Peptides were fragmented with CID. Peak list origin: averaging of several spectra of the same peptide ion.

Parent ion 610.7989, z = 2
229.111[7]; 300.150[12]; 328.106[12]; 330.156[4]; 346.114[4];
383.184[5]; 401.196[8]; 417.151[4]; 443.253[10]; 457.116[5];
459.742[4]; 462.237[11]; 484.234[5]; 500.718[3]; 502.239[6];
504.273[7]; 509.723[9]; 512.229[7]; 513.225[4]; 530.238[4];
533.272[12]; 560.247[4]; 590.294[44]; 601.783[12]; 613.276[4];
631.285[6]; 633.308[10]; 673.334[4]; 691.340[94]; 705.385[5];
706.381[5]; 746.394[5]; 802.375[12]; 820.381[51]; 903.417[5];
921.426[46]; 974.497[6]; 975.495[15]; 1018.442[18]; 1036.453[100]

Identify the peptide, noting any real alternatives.
ALDTETGAWTR
Probability: 0.99
Alternative assignments: n/a

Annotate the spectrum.
229.11 (int LD), 300.15 (b3+), 328.11 (int DTE-H2O), 330.16 (int LDT), 346.11 (int DTE), 383.18 (b4-H2O+), 401.20 (b4+), 462.24 (y3+), 502.24 (a5+), 509.72 (y9-H2O++), 512.23 (b5-H2O+), 513.23 (b5-H2O+ M+1), 530.24 (b5+), 533.27 (y4+), 590.29 (y5+), 601.78 (parent-H2O++), 613.28 (b6-H2O+), 631.29 (b6+), 673.33 (y6-H2O+), 691.34 (y6+), 802.38 (y7-H2O+), 820.38 (y7+), 903.42 (y8-H2O+), 921.43 (y8+), 1018.44 (y9-H2O+), 1036.45 (y9+)